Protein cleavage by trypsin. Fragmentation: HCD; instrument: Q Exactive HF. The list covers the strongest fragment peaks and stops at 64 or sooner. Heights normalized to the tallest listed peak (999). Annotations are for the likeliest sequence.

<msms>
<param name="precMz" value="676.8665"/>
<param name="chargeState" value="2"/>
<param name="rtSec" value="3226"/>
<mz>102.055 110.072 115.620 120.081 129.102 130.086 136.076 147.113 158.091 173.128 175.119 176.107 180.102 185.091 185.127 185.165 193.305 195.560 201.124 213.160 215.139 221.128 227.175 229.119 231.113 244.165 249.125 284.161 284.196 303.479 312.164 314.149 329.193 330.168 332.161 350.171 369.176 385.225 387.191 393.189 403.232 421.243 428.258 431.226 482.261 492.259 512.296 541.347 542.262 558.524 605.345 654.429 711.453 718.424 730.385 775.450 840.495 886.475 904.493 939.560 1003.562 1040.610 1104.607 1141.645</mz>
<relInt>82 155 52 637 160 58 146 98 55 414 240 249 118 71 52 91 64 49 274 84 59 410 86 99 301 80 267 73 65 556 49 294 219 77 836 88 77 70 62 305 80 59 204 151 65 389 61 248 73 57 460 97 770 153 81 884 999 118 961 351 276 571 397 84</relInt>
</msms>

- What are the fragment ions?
  - 175.119: y1+ +R
- 393.189: y3+ +AM[Oxidation]
- 492.259: y4+ +V
- 605.345: y5+ +L
- 718.424: y6+ +L
- 775.450: y7+ +G
- 904.493: y8+ +E
- 1003.562: y9+ +V
- 1104.607: y10+ +T
- 249.125: b2+ +FT
- 350.171: b3+ +T
- 158.091: y1-NH3+
- 329.193: y3-CH4SO+
- 541.347: y5-CH4SO+
- 654.429: y6-CH4SO+
- 711.453: y7-CH4SO+
- 840.495: y8-CH4SO+
- 886.475: y8-H2O+
- 939.560: y9-CH4SO+
- 1040.610: y10-CH4SO+
- 231.113: b2-H2O+
- 332.161: b3-H2O+
- 431.226: b4-H2O+
- 221.128: a2+
- 173.128: internal TV-CO
- 185.165: internal LV-CO
- 201.124: internal TV
- 213.160: internal LV
- 227.175: internal LL
- 229.119: internal VE
- 284.196: internal GLL
- 330.168: internal TVE
- 387.191: internal TVEG
- 102.055: imm. E
- 120.081: imm. F

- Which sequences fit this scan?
  FTTVEGLLVAM[Oxidation]R [almost certain]

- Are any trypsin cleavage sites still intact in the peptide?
  No, none.

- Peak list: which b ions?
  b2 and b3.